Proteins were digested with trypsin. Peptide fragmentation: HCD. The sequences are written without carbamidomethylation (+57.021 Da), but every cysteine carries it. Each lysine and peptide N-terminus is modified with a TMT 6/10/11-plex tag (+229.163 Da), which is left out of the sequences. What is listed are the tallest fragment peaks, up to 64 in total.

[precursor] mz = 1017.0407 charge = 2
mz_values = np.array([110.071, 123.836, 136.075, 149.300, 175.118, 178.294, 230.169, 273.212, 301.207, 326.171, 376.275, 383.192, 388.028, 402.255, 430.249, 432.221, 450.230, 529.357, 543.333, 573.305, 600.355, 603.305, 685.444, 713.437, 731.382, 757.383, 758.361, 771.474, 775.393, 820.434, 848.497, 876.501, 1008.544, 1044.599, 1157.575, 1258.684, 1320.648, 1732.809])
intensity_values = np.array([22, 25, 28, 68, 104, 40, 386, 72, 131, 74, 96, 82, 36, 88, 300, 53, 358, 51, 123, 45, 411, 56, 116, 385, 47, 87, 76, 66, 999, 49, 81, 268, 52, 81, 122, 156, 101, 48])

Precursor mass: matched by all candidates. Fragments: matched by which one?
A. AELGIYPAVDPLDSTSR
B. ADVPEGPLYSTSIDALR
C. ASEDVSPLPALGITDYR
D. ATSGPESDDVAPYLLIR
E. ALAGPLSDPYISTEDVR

A: AELGIYPAVDPLDSTSR.

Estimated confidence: 0.99
Fragment annotation: 136.075: imm Y | 175.118: y1 | 230.169: whole tag | 273.212: a1 | 301.207: b1 | 326.171: internal DPL | 383.192: internal PAVD | 402.255: a2 | 430.249: b2 | 432.221: y4-H2O | 450.230: y4 | 543.333: b3 | 600.355: b4 | 685.444: a5 | 713.437: b5 | 757.383: y7-H2O | 758.361: y7-NH3 | 775.393: y7 | 876.501: b6 | 1044.599: b8 | 1157.575: y11 | 1258.684: b10 | 1320.648: y12